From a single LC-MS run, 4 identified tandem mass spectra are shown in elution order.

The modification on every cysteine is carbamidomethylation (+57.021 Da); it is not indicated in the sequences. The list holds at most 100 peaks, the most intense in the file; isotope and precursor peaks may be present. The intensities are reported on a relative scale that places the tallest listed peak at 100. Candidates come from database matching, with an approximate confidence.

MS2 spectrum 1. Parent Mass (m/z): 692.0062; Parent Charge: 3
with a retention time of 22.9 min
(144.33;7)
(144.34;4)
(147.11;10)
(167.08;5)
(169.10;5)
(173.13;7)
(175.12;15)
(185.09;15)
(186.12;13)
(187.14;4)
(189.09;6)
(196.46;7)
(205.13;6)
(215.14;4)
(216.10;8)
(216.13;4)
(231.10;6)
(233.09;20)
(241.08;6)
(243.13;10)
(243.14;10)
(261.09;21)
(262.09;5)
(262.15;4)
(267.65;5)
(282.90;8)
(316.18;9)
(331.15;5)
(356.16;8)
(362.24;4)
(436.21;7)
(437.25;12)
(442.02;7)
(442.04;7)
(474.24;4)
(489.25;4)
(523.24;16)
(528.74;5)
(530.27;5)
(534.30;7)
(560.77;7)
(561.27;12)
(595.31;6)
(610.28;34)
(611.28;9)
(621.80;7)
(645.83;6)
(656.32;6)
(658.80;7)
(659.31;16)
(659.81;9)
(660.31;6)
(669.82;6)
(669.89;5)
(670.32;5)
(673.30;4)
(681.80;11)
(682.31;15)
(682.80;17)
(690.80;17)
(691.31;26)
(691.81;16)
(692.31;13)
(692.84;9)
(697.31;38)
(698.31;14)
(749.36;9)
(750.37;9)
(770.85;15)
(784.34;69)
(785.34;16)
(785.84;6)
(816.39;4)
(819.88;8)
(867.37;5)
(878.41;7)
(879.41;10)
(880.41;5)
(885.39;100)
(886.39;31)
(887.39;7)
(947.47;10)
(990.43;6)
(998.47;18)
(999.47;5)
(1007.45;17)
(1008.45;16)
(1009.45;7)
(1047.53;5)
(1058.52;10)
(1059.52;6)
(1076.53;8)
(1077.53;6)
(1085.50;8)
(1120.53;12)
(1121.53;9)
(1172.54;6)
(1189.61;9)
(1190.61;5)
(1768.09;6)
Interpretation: GGKPPPPPSSSSITSSSSSSSR
How sure: firm, 99%
Formula: C84H140N26O35 | Order taken from the database: G1-K3, P8-S10
Ion assignments: 885.39 y9 | 784.34 y8 | 697.31 y7 | 610.28 y6 | 886.39 y9 isotope | 998.47 y10 | 785.34 y8 isotope | 523.24 y5 | 185.09 PS internal | 770.85 y16²⁺ | 175.12 y1 | 698.31 y7 isotope | 186.12 GK internal | 437.25 b5 | 1058.52 b12-H2O | 243.14 b3 | 316.18 b7²⁺ | 1189.61 b13 | 611.28 y6 isotope | 1085.50 y11 | 1076.53 b12 | 534.30 b6 | 887.39 y9 2nd isotope | 436.21 y4 | 1059.52 b12-H2O isotope | 1172.54 y12 | 189.09 TS internal | 1077.53 b12 isotope | 595.31 b13²⁺ | 645.83 b14²⁺ | 867.37 y9-H2O | 999.47 y10 isotope | 267.65 b6²⁺ | 1190.61 b13 isotope | 167.08 PS-H2O internal | 215.14 IT internal | 187.14 IT-CO internal | 262.15 y2

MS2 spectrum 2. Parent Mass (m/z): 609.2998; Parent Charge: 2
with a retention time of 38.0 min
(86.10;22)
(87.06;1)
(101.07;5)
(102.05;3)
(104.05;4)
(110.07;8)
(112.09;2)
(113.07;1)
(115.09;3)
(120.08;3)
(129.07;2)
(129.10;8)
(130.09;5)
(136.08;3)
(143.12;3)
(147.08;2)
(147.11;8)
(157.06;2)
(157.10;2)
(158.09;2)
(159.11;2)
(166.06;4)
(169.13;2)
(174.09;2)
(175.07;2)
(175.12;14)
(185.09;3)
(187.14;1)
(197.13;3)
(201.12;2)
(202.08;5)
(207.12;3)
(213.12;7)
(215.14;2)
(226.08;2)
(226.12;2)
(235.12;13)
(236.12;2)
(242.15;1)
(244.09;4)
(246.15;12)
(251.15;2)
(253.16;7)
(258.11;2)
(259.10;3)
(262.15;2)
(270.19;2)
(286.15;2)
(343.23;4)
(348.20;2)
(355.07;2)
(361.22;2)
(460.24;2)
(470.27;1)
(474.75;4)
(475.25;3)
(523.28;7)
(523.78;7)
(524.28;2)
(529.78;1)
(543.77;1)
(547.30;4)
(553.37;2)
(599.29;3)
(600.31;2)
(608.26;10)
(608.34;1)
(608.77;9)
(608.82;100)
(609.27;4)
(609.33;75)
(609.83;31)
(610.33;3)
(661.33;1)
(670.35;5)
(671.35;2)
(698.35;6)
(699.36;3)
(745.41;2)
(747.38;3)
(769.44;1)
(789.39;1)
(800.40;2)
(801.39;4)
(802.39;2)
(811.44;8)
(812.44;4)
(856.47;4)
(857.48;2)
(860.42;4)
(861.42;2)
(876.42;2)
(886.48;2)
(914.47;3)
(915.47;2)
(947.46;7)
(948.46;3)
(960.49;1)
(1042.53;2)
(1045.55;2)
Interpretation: NSGVAQADWAAK
How sure: good, 90%
Formula: C52H80N16O18 | Order taken from the database: N1-S2, A7-A11
Ion assignments: 129.10 y1-H2O | 147.11 y1 | 101.07 Q immonium | 202.08 b2 | 130.09 y1-NH3 | 860.42 y8 | 259.10 b3 | 174.09 a2 | 861.42 y8 isotope | 201.12 y2-NH3 | 87.06 a1 | 661.33 y6 | 789.39 y7
Likely also present: GIPHLVTHDAR (2+), giving 175.12 y1 | 246.15 y2 | 599.29 y5 | 698.35 y6 | 811.44 y7 | 1045.55 y9

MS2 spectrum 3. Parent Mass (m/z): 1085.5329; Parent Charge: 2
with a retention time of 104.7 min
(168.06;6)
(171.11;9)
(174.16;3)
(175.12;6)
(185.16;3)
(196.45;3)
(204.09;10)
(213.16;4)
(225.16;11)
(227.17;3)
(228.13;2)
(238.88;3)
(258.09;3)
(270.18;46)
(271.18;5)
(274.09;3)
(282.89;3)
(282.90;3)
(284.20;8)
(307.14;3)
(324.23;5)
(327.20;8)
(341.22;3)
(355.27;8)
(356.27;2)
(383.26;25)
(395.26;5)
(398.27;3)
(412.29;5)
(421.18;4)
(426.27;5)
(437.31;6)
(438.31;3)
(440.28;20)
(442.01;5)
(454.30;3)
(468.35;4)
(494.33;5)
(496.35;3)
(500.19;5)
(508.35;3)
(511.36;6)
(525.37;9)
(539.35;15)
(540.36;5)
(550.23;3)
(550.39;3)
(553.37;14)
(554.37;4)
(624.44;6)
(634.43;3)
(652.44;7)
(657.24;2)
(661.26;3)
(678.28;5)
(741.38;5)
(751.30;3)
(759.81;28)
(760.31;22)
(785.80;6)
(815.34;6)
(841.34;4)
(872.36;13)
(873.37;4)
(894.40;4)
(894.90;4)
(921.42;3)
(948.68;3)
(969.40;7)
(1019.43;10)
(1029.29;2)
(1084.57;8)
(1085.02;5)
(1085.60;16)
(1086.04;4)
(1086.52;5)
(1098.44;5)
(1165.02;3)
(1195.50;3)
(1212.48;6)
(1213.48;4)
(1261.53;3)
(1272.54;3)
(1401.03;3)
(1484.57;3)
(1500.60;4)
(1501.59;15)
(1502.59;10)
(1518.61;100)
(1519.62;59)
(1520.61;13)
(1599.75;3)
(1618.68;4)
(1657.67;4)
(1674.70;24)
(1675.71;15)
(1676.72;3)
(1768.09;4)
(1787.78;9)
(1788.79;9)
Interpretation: GLVILGVPCNQFGHQENCK
How sure: firm, 99%
Formula: C93H148N28O28S2 | Order taken from the database: G1-L2, P8-C9, N10-Q11, C18-K19
Ion assignments: 1518.61 y12 | 1519.62 y12 isotope | 270.18 b3 | 759.81 y12²⁺ | 383.26 b4 | 1674.70 y14 | 760.31 y12²⁺ isotope | 1501.59 y12-NH3 | 1675.71 y14 isotope | 553.37 b6 | 872.36 y7 | 1520.61 y12 2nd isotope | 1502.59 y12-NH3 isotope | 1019.43 y8 | 1788.79 y15 isotope | 171.11 b2 | 525.37 a6 | 1787.78 y15 | 355.27 a4 | 284.20 ILG internal | 652.44 b7 | 815.34 y6 | 624.44 a7 | 678.28 y5 | 500.19 PCNQ internal | 271.18 b3 isotope | 873.37 y7 isotope | 421.18 y3 | 213.16 LV internal | 554.37 b6 isotope | 1657.67 y14-NH3 | 894.90 y15²⁺ isotope | 1500.60 y12-H2O | 894.40 y15²⁺ | 468.35 a5 | 185.16 LV-CO internal | 550.23 y4 | 661.26 y5-NH3 | 634.43 b7-H2O | 258.09 PC internal | 1261.53 y10 | 1676.72 y14 2nd isotope | 751.30 y12-NH3²⁺ | 307.14 y2 | 496.35 b5 | 227.17 IL internal | 356.27 a4 isotope

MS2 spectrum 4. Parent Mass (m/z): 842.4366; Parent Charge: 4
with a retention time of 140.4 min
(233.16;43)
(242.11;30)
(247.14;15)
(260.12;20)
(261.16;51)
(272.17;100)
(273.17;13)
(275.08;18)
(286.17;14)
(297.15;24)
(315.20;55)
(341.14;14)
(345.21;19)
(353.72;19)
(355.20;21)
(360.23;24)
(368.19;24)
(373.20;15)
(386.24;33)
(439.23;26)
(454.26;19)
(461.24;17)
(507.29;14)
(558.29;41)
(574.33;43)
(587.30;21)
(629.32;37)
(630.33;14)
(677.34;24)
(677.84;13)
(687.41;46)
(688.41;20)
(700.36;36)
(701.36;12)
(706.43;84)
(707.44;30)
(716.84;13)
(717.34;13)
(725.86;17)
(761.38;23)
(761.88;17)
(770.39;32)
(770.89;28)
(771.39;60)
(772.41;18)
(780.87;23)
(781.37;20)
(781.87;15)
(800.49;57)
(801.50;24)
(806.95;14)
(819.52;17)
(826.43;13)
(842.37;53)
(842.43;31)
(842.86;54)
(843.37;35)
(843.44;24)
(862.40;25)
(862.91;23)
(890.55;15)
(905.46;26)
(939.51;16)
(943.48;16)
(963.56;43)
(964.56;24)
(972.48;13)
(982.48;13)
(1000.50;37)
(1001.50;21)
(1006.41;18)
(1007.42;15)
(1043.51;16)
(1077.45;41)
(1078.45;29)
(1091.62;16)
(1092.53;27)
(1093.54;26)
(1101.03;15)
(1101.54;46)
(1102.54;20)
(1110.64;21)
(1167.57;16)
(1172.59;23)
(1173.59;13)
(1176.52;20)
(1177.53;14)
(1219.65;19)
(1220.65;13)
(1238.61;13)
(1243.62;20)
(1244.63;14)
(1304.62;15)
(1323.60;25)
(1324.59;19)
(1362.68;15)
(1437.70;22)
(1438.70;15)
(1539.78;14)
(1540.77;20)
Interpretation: ALTSVDIGSLICNVGAGGAAPAGAAATGTAAAAGDAPAK
How sure: good, 90%
Formula: C141H236N42O51S | Order taken from the database: A1-T3, V5-D6, I7-A20, P21-A24, T29-A30, G34-D35, P37-K39
Ion assignments: 771.39 y9 | 315.20 y3 | 1101.54 y13 | 558.29 y6 | 629.32 y7 | 1000.50 y12 | 700.36 y8 | 386.24 y4 | 770.39 y19²⁺ | 242.11 TGT-H2O internal | 770.89 y19²⁺ isotope | 439.23 PAGAAA internal | 297.15 GAAP internal | 677.34 y17-H2O²⁺ | 368.19 PAGAA internal | 1172.59 y14 | 761.38 y19-H2O²⁺ | 1001.50 y12 isotope | 587.30 b6 | 355.20 b4-H2O | 260.12 TGT internal | 1540.77 y19 isotope | 1102.54 y13 isotope | 1243.62 y15 | 345.21 a4 | 454.26 b5-H2O | 761.88 y19-H2O²⁺ isotope | 939.51 b10-H2O | 943.48 y11 | 373.20 b4 | 1244.63 y15 isotope | 1539.78 y19 | 341.14 GDAP internal | 286.17 b3 | 630.33 y7 isotope | 1173.59 y14 isotope | 677.84 y17-H2O²⁺ isotope | 826.43 b9-H2O | 982.48 y12-H2O | 701.36 y8 isotope

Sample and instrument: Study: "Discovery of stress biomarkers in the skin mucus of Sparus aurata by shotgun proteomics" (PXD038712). The sample derives from Sparus aurata. Gilthead seabream were exposed to mild and more intense levels of different stressors (overcrowding, repeated net-handling, hypoxia) in triplicate tanks, with four fish per tank sampled. Skin mucus proteomes were profiled by shotgun proteomics to find minimally invasive stress biomarkers and stress-related pathway changes. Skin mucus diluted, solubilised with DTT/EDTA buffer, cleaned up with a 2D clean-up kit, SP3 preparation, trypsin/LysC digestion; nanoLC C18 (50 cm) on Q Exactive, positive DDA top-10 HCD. Experimental condition: material: skin mucus; treatment: hypoxia. The digesting enzyme was trypsin. Data were collected on Q Exactive.